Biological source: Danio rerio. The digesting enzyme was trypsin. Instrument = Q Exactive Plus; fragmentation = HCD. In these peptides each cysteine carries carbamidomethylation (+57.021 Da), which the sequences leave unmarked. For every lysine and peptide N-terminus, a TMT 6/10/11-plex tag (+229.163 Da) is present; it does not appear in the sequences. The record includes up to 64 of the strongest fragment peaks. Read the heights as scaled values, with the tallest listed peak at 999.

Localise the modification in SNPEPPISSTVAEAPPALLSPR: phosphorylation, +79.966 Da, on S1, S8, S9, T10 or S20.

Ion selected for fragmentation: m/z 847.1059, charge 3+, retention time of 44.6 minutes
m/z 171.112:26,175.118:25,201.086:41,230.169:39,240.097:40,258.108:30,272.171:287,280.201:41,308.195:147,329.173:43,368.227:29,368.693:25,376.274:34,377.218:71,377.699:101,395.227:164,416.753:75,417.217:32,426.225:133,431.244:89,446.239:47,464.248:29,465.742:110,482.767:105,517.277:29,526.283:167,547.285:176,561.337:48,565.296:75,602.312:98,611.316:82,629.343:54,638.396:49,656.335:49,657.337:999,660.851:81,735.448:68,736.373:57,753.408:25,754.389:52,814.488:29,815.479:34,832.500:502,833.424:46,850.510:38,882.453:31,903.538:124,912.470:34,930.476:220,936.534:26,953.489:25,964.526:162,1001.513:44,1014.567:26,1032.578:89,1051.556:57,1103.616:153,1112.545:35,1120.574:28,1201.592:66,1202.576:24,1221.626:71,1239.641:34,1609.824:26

Judged by y8(2+) at 465.742, y8 at 930.476 and y11 at 1201.592, the fit is to S20 and not to T10. Supporting ion data: y8(2+) at 465.742, y8 at 930.476 and y11 at 1201.592. Fit: S20, not S9. y8(2+) at 465.742, y8 at 930.476 and y11 at 1201.592 can be explained by S20 but not by S8. The peptide is SNPEPPISSTVAEAPPALLS[Phospho]PR; the site is S20.

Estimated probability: 0.99
Annotated peaks:
175.118,y1
272.171,y2
736.373,y6
368.693,y6(2+)
833.424,y7
417.217,y7(2+)
930.476,y8
465.742,y8(2+)
1001.513,y9
1201.592,y11
431.244,b2
657.337,b4
754.389,b5
964.526,b7
1051.556,b8
1239.641,b10
1609.824,b14
638.396,y6-H3PO4
735.448,y7-H3PO4
368.227,y7-H3PO4(2+)
832.500,y8-H3PO4
912.470,y8-H2O
416.753,y8-H3PO4(2+)
903.538,y9-H3PO4
1032.578,y10-H3PO4
1112.545,y10-H2O
1103.616,y11-H3PO4
1120.574,b9-H2O
1221.626,b10-H2O
629.343,a4
936.534,a7
171.112,internal-VA
201.086,internal-AE
308.195,internal-PPI
395.227,internal-PPIS
230.169,cleaved tag